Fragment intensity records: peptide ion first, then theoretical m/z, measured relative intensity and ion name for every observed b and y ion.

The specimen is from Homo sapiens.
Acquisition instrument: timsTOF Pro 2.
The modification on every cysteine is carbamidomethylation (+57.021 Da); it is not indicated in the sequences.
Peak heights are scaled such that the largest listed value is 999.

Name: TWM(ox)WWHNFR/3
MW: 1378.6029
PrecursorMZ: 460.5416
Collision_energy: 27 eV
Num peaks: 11
288.134 395 b2
322.187 235 y2
436.230 805 y3
473.228 444 y6²⁺
546.745 338 y7²⁺
573.289 999 y4
621.249 213 b4
639.785 342 y8²⁺
759.369 999 y5
945.448 429 y6
1092.483 224 y7

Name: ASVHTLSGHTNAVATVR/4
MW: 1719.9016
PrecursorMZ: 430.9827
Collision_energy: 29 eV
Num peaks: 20
375.235 414 y3
395.204 368 b4
445.728 662 b9²⁺
446.272 999 y4
484.767 456 y9²⁺
496.251 854 b5
513.278 497 y10²⁺
545.341 388 y5
553.273 487 b11²⁺
556.794 274 y11²⁺
588.791 471 b12²⁺
616.378 611 y6
663.860 621 y13²⁺
730.421 223 y7
732.389 549 y14²⁺
753.389 254 b8
831.468 916 y8
890.448 393 b9
1112.581 176 y11
1326.712 352 y13

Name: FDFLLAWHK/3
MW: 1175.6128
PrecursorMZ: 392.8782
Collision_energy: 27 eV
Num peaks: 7
263.103 824 b2
284.172 780 y2
410.171 999 b3
470.251 692 y3
541.288 771 y4
654.372 403 y5
767.456 622 y6

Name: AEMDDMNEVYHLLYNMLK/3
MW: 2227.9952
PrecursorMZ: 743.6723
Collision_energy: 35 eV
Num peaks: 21
332.127 217 b3
505.280 253 y4
516.289 357 y8²⁺
597.821 104 y9²⁺
647.355 363 y10²⁺
668.344 270 y5
693.222 149 b6
711.876 101 y11²⁺
768.898 279 y12²⁺
781.428 84 y6
834.418 250 y13²⁺
891.931 366 y14²⁺
894.512 129 y7
936.307 141 b8
949.445 487 y15²⁺
1014.965 999 y16²⁺
1031.571 160 y8
1079.486 160 y17²⁺
1194.634 214 y9
1293.702 222 y10
1448.582 25 b12

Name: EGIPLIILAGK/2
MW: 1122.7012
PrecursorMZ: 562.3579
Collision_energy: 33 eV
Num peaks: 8
388.255 190 y4
397.208 90 b4
501.340 337 y5
614.424 245 y6
623.376 128 b6
727.508 79 y7
824.560 999 y8
994.666 94 y10